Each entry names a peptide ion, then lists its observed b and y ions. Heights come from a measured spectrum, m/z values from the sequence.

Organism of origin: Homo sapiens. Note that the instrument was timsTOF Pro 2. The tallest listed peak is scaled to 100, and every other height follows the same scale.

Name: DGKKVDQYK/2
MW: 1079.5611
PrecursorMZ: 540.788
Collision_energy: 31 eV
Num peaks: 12
301.151 32 b3
310.176 27 y2
429.246 88 b4
438.235 37 y3
528.314 54 b5
553.262 95 y4
643.341 49 b6
652.330 44 y5
771.400 36 b7
780.425 68 y6
908.520 100 y7
934.463 52 b8

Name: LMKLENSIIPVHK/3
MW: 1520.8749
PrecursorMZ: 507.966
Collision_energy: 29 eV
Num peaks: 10
284.172 21 y2
383.240 56 y3
397.250 56 y7++
408.718 73 b7++
480.293 100 y4
593.377 94 y5
706.461 23 y6
729.396 83 b6
816.428 33 b7
1149.663 23 y10

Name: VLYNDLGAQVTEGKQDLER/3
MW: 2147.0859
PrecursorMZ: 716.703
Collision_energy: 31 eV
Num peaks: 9
417.246 23 y3
587.807 29 y10++
651.836 55 y11++
715.865 100 y13++
772.407 19 y14++
829.921 37 y15++
886.942 31 y16++
968.474 26 y17++
1025.016 40 y18++

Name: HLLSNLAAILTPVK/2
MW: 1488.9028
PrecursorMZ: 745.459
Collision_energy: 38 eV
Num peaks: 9
251.150 51 b2
343.234 85 y3
444.282 34 y4
749.430 15 b7
812.524 33 y8
820.468 54 b8
1046.636 100 b10
1147.683 16 b11
1239.767 37 y12

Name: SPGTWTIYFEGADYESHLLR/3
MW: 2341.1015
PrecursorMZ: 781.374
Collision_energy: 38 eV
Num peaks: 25
288.203 61 y2
343.161 55 b4
401.287 31 y3
459.246 19 y7++
516.759 98 y8++
529.241 45 b5
538.346 78 y4
552.278 47 y9++
580.788 83 y10++
625.378 16 y5
630.288 62 b6
645.310 69 y11++
718.844 80 y12++
743.372 64 b7
754.421 100 y6
800.376 36 y13++
906.436 53 b8
907.441 16 y15++
917.484 67 y7
1032.511 17 y8
1053.504 80 b9
1079.516 89 y18++
1160.569 81 y10
1436.680 42 y12
1599.744 17 y13

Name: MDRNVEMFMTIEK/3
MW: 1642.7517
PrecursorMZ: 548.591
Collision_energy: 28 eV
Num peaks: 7
403.176 37 b3
490.287 88 y4
616.287 11 b5
621.328 44 y5
745.330 35 b6
768.396 100 y6
1028.479 30 y8

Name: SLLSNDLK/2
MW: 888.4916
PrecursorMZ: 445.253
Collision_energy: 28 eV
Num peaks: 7
260.197 26 y2
375.224 32 y3
489.267 16 y4
515.282 26 b5
576.299 26 y5
630.309 16 b6
689.383 100 y6